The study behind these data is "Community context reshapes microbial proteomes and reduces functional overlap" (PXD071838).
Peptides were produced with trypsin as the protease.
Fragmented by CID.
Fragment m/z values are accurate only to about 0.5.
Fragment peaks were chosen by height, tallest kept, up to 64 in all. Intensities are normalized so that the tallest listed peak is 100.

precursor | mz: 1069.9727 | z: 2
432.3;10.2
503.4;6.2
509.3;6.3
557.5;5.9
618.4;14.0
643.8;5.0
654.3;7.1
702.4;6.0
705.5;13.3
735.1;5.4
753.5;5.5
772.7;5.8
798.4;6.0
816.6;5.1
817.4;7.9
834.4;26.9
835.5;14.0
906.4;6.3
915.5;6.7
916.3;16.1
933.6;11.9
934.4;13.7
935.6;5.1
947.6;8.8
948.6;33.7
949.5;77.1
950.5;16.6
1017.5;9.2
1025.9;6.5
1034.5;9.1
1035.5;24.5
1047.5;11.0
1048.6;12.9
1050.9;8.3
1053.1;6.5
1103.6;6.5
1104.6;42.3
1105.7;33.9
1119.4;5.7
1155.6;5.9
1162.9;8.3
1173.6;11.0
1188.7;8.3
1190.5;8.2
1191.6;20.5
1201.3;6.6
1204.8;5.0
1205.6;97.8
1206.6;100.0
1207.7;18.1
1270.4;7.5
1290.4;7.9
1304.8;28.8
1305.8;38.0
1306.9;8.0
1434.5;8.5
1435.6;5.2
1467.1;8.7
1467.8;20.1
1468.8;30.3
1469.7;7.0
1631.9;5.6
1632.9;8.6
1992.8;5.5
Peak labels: 432.3 is y4; 503.4 is y5; 618.4 is y6; 705.5 is y7; 834.4 is y8; 948.6 is y9; 1047.5 is y10; 1104.6 is y11; 1205.6 is y12; 1304.8 is y13; 1467.8 is y14; 509.3 is b4; 934.4 is b7; 1035.5 is b8; 1191.6 is b10; 1305.8 is b11; 1434.5 is b12; 1992.8 is b18; 1188.7 is y12-NH3; 654.3 is b5-H2O; 817.4 is b6-H2O; 916.3 is b7-H2O; 1017.5 is b8-H2O; 1173.6 is b10-H2O; 906.4 is a7; 1105.7 is y11 13C; 1306.9 is b11 13C; 1435.6 is b12 13C
First choice: YDN[Deamidated]DYYVTGVNESN[Deamidated]ATALK (favoured, 80%); else YDNDYYVTGVN[Deamidated]ESN[Deamidated]ATALK (outside chance, 5%); else none of these (outside chance, 15%)
The site of the modification is ambiguous.
Precursor neutral mass: 2137.931 Da